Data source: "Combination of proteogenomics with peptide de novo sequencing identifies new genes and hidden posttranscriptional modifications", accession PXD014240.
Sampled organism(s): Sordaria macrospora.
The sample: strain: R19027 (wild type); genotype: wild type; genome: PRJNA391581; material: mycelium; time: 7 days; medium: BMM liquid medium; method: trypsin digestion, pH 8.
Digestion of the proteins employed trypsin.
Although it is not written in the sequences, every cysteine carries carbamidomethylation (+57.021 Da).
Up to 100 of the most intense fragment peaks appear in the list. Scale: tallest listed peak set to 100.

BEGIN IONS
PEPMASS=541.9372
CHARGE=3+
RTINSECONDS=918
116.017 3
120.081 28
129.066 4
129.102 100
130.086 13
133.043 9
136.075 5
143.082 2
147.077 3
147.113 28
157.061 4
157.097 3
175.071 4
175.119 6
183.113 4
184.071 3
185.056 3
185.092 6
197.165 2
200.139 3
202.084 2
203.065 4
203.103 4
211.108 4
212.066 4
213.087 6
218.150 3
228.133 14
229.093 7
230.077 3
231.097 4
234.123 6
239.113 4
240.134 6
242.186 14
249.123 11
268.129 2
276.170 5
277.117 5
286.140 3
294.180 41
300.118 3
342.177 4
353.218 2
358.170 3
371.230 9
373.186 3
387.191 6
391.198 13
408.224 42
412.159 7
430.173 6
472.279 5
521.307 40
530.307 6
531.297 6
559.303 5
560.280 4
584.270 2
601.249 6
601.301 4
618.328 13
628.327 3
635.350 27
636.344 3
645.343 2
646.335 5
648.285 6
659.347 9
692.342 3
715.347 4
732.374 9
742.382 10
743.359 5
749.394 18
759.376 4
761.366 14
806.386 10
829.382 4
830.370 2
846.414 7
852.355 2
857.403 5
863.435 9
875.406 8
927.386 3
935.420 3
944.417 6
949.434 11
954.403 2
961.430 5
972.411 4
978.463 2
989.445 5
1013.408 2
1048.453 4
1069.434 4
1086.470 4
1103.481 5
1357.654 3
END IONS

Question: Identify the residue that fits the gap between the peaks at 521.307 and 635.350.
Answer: That is a gap of 114.043, so it matches asparagine (N) (residue mass 114.043).

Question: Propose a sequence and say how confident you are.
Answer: LKETSSDNNNLNFK
Conf.: 98%

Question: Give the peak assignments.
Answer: 129.102 -> y1-H2O, 408.224 -> y3, 294.180 -> y2, 521.307 -> y4, 147.113 -> y1, 120.081 -> F immonium, 635.350 -> y5, 749.394 -> y6, 761.366 -> b7, 228.133 -> int. NL, 242.186 -> b2, 618.328 -> y5-NH3, 130.086 -> y1-NH3, 391.198 -> y3-NH3, 863.435 -> y7, 732.374 -> y6-NH3, 371.230 -> b3, 875.406 -> b8, 846.414 -> y7-NH3, 229.093 -> int. NN, 213.087 -> int. ET-H2O, 559.303 -> b5, 1103.481 -> b10, 857.403 -> b8-H2O, 743.359 -> b7-H2O, 989.445 -> b9, 961.430 -> y8-NH3, 276.170 -> y2-H2O, 472.279 -> b4, 646.335 -> b6, 1086.470 -> b10-NH3, 342.177 -> int. NNL, 203.065 -> int. SD, 203.103 -> int. ET-CO, 175.071 -> int. SS, 157.061 -> int. SS-H2O, 231.097 -> int. ET, 628.327 -> b6-H2O, 147.077 -> int. SS-CO, 200.139 -> int. NL-CO, 230.077 -> int. DN, 185.056 -> int. SD-H2O, 202.084 -> int. DN-CO, 353.218 -> b3-H2O, 978.463 -> y8